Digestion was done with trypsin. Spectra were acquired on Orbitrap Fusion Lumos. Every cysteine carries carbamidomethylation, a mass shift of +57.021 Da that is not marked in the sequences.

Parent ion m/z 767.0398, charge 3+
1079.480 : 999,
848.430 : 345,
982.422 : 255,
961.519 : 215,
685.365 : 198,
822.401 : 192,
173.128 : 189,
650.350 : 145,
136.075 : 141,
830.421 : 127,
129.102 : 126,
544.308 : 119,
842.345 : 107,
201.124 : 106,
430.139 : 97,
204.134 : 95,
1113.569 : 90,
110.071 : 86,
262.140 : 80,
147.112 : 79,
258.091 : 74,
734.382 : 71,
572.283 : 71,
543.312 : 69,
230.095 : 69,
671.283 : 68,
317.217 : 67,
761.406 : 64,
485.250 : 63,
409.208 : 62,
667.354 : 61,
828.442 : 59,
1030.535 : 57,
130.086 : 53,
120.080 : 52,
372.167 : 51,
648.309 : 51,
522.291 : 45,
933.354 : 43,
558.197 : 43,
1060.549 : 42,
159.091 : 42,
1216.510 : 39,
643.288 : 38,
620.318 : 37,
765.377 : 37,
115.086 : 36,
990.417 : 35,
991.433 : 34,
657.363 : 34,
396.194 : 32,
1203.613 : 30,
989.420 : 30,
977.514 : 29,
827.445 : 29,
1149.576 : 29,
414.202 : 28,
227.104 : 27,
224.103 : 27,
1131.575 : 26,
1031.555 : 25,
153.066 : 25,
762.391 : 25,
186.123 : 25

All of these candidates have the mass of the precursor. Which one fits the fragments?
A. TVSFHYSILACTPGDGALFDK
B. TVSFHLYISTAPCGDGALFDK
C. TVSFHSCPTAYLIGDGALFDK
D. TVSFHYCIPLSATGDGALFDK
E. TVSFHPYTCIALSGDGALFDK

TVSFHLYISTAPCGDGALFDK, labeled B.

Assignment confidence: 0.99
Annotated peaks:
110.071  imm. H
120.080  imm. F
129.102  y1-H2O
130.086  y1-NH3
136.075  imm. Y
147.112  y1
173.128  a2
201.124  b2
230.095  internal PC-CO
258.091  internal PC
262.140  y2
372.167  internal SFH
409.208  y3
430.139  internal PCGD
485.250  internal SFHL
522.291  y4
558.197  internal PCGDGA
572.283  b5
650.350  y6
667.354  b6-H2O
685.365  b6
765.377  y7
822.401  y8
830.421  b7-H2O
848.430  b7
961.519  b8
982.422  y9
1030.535  b9-H2O
1079.480  y10
1131.575  b10-H2O